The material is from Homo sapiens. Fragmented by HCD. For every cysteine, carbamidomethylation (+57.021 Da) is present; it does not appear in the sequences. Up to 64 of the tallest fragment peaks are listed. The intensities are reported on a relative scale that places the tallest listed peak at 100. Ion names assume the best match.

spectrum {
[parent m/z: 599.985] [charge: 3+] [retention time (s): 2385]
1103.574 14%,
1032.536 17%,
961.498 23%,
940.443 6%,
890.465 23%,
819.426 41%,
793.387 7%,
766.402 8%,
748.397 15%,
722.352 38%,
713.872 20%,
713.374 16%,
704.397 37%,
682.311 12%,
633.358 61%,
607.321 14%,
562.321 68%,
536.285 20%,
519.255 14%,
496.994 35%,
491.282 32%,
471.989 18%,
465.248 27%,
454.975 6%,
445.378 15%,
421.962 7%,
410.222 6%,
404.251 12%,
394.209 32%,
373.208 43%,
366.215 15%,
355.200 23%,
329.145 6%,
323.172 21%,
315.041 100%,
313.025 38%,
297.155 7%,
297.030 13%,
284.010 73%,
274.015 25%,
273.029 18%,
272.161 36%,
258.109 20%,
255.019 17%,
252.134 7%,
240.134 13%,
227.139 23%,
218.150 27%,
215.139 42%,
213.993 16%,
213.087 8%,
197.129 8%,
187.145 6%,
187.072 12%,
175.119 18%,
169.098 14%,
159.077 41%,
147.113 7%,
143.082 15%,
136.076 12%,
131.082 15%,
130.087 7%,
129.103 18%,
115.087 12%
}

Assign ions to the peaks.
115.087 int(AA-CO), 129.103 y1-H2O, 130.087 y1-NH3, 131.082 a2, 143.082 int(AA), 147.113 y1, 159.077 b2, 169.098 int(PA), 187.072 int(AD), 187.145 int(LT-CO), 197.129 int(LT-H2O), 215.139 int(LT), 218.150 y2, 240.134 int(PAA), 252.134 int(PGP), 258.109 int(AAD), 272.161 b3, 297.155 int(GPAA), 323.172 int(PGPA), 329.145 int(AAAD), 355.200 b4-H2O, 373.208 b4, 394.209 int(PGPAA), 404.251 y4, 465.248 int(PGPAAA), 491.282 y5, 562.321 y6, 633.358 y7, 704.397 y8, 713.374 y17^2, 713.872 y17^2 M+1, 748.397 b9-H2O, 766.402 b9, 819.426 y9, 890.465 y10, 961.498 y11, 1032.536 y12, 1103.574 y13

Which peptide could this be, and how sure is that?
SALTPGPAAAAADAAASSVAK
Confidence in the match: 99%
Other contenders: none in contention

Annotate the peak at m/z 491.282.
The peak at m/z 491.282 comes from y5, that is, the last 5 residues (SSVAK), charge 1+.

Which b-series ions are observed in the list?
b2, b3, b4 and b9.

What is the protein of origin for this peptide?
Vascular endothelial growth factor B (VEGFB, P49765), residues 184 to 204.

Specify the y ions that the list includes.
y1, y2, y4, y5, y6, y7, y8, y9, y10, y11, y12, y13 and y17.